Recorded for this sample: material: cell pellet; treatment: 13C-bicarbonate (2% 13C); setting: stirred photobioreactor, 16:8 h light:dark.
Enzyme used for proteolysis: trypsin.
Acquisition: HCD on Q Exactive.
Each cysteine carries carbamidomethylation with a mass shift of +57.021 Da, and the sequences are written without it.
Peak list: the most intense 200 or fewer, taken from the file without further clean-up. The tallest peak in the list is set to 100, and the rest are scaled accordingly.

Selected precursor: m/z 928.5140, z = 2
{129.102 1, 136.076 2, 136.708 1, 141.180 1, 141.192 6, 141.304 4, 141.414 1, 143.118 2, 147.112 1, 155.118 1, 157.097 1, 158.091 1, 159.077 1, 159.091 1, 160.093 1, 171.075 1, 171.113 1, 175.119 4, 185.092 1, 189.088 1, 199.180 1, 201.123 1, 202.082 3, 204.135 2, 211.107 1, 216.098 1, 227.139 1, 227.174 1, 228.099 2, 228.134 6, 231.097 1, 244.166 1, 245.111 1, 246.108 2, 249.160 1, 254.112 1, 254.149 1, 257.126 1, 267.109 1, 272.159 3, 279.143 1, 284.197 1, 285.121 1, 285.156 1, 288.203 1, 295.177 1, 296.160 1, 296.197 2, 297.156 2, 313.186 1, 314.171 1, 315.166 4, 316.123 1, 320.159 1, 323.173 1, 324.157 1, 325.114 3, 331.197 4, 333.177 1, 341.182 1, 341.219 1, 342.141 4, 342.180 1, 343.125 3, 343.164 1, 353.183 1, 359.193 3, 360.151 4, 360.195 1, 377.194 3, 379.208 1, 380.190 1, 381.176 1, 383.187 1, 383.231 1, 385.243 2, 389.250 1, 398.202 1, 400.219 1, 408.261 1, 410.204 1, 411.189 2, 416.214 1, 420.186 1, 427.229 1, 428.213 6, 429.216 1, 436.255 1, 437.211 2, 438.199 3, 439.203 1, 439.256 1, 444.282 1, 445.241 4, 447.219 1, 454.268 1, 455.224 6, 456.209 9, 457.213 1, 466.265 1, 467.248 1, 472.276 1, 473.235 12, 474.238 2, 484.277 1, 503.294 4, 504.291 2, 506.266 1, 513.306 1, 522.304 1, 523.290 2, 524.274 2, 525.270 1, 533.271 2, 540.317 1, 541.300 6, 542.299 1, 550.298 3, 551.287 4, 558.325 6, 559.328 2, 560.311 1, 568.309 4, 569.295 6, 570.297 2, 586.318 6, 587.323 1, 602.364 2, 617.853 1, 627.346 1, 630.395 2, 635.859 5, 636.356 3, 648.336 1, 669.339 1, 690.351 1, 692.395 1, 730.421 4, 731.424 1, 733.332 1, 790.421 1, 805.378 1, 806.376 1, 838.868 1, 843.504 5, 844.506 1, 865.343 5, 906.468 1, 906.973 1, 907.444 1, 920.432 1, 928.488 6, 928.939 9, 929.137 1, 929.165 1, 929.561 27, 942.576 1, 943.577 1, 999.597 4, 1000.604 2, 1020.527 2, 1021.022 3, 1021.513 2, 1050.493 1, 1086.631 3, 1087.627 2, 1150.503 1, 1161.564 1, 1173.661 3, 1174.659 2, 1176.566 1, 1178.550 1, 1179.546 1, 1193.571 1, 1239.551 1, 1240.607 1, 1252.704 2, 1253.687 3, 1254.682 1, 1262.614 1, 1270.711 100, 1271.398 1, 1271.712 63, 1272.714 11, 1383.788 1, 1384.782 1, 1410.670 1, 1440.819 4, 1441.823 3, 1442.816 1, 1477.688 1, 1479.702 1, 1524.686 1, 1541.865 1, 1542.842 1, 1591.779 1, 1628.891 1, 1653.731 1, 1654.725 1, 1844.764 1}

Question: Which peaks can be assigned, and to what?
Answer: 129.102 = internal GV-CO, 143.118 = internal GI-CO, 157.097 = internal GV, 158.091 = y1-NH3, 159.077 = internal TG, 171.075 = internal ST-H2O, 171.113 = internal GI, 175.119 = y1, 185.092 = internal PS, 189.088 = internal ST, 202.082 = internal NS, 211.107 = b2-NH3, 216.098 = internal NT, 228.099 = internal STG-H2O, 228.134 = b2, 246.108 = internal STG, 254.149 = internal TGI-H2O, 272.159 = internal TGI, 288.203 = y2, 297.156 = b3-H2O, 315.166 = b3, 341.219 = internal VIQ, 342.180 = internal QVN, 359.193 = internal STGI, 360.151 = internal NSTG, 360.195 = internal STGI M+1, 389.250 = y3, 398.202 = b4-H2O, 416.214 = b4, 428.213 = internal PSSGV, 429.216 = internal PSSGV M+1, 445.241 = a5, 455.224 = b5-H2O, 456.209 = b5-NH3, 457.213 = b5-NH3 M+1, 473.235 = b5, 474.238 = b5 M+1, 503.294 = y4, 541.300 = internal PSSGVI, 542.299 = internal PSSGVI M+1, 558.325 = a6, 559.328 = a6 M+1, 568.309 = b6-H2O, 569.295 = b6-NH3, 570.297 = b6-NH3 M+1, 586.318 = b6, 587.323 = b6 M+1, 602.364 = y5, 627.346 = y12-NH3²⁺, 635.859 = y12²⁺, 636.356 = y12²⁺ M+1, 692.395 = y13²⁺, 730.421 = y6, 731.424 = y6 M+1, 843.504 = y7, 844.506 = y7 M+1, 942.576 = y8, 943.577 = y8 M+1, 999.597 = y9, 1000.604 = y9 M+1, 1086.631 = y10, 1087.627 = y10 M+1, 1173.661 = y11, 1174.659 = y11 M+1, 1252.704 = y12-H2O, 1253.687 = y12-NH3, 1254.682 = y12-NH3 M+1, 1270.711 = y12, 1271.712 = y12 M+1, 1272.714 = y12 M+2, 1383.788 = y13, 1440.819 = y14, 1441.823 = y14 M+1, 1442.816 = y14 M+2, 1541.865 = y15, 1628.891 = y16

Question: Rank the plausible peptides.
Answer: INSTGIPSSGVIQVNTIR 0.99

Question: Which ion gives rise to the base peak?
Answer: Peak m/z 1270.711 -> y12: the last 12 residues (PSSGVIQVNTIR), charge 1+.